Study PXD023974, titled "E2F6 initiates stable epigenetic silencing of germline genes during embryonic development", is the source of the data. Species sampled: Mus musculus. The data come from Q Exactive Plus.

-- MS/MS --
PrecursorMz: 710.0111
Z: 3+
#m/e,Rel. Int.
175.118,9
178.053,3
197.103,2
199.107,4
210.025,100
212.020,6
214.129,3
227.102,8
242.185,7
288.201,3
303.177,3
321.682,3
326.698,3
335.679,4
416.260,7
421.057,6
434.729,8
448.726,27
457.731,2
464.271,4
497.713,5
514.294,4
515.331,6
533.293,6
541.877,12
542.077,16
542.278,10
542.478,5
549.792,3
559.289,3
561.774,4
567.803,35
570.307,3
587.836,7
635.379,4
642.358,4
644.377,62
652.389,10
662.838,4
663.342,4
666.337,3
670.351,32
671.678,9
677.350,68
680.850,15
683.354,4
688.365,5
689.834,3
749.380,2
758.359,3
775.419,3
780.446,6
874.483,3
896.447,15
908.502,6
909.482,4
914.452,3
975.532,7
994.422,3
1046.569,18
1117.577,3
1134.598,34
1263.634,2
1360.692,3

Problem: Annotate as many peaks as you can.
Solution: 175.118 is y1+ +R, 303.177 is y2+ +Q, 416.260 is y3+ +I, 515.331 is y4+ +V, 652.389 is y5+ +H, 326.698 is y5++, 780.446 is y6+ +Q, 908.502 is y7+ +Q, 1134.598 is y9+ +PE, 567.803 is y9++, 1263.634 is y10+ +E, 1360.692 is y11+ +P, 680.850 is y11++, 749.380 is y12++ +H, 214.129 is b2+ +GR, 464.271 is b4+ +HL, 994.422 is b8+, 497.713 is b8++, 1117.577 is y9-NH3+, 559.289 is y9-NH3++, 197.103 is b2-NH3+, 533.293 is b5-H3PO4+, 670.351 is b6-H3PO4+, 335.679 is b6-H3PO4++, 896.447 is b8-H3PO4+, 448.726 is b8-H3PO4++, 561.774 is b10-H3PO4++, 689.834 is b12-H3PO4++, 758.359 is b13-H3PO4++, 677.350 is precursor-H3PO4+++, 199.107 is int(PE-CO), 227.102 is int(PE)

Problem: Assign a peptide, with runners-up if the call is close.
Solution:
  GRHLS(ph)HPEPEQQHVIQR: secure

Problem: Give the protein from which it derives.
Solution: Apoptotic chromatin condensation inducer in the nucleus (Acin1, Q9JIX8), residues 706 to 722.

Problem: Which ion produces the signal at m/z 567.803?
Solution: m/z 567.803: y9++, the last 9 residues (PEQQHVIQR), charge 2+.

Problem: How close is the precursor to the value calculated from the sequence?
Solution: Error in ppm: -0.4 (calculated m/z 710.0114).